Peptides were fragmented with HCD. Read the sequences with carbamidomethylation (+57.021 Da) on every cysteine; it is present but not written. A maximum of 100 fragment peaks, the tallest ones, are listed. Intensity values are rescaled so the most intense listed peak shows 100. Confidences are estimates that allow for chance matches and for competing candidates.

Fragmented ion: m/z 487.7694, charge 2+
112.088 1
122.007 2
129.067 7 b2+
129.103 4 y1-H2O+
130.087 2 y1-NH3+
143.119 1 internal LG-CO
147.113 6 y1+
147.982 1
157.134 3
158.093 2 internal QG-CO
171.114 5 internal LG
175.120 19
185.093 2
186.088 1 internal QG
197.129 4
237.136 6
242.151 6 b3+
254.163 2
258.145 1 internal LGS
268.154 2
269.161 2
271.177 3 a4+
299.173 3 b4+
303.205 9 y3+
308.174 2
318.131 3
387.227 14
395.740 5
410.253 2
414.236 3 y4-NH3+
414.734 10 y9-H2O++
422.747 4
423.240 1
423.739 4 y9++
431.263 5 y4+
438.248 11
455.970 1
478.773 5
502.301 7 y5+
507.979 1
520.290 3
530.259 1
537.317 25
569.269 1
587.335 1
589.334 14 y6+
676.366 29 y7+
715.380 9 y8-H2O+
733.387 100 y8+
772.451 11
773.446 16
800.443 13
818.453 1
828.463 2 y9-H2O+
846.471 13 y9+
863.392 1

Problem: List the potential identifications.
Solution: GALGSSAQGVK
Assignment confidence: firm, 99%

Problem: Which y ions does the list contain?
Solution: y1, y3, y4, y5, y6, y7, y8 and y9.

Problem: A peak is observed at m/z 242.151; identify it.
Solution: At m/z 242.151 the ion is b3+, which denotes the first 3 residues (GAL), charge 1+.